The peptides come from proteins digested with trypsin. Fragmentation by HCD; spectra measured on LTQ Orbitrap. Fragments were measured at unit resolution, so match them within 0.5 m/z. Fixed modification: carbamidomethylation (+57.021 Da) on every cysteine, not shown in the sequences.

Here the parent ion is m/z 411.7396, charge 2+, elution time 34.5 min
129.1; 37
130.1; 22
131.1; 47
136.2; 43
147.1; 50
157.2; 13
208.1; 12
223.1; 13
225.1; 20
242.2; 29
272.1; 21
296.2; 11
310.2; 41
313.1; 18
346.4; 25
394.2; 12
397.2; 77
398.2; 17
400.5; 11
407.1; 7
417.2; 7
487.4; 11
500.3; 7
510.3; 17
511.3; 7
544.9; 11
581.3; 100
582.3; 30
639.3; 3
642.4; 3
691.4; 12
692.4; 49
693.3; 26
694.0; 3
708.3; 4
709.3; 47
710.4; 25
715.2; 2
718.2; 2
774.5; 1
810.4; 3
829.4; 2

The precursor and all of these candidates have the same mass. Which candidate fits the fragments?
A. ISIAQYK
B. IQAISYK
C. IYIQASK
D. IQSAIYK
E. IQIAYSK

B, that is, IQAISYK. Matched b and y ions stand at 3 for A, 8 for B, 2 for C, 6 for D and 5 for E.

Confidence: confident, 99%
Identified fragments: [(129.1, "y1-18"), (136.2, "immonium Y"), (147.1, "y1"), (225.1, "b2-17"), (242.2, "b2"), (296.2, "b3-17"), (310.2, "y2"), (313.1, "b3"), (346.4, "y6-18(2+)"), (397.2, "y3"), (398.2, "y3 isotope"), (510.3, "y4"), (511.3, "y4 isotope"), (581.3, "y5"), (582.3, "y5 isotope"), (691.4, "y6-18"), (692.4, "y6-17"), (693.3, "y6-17 isotope"), (709.3, "y6"), (710.4, "y6 isotope")]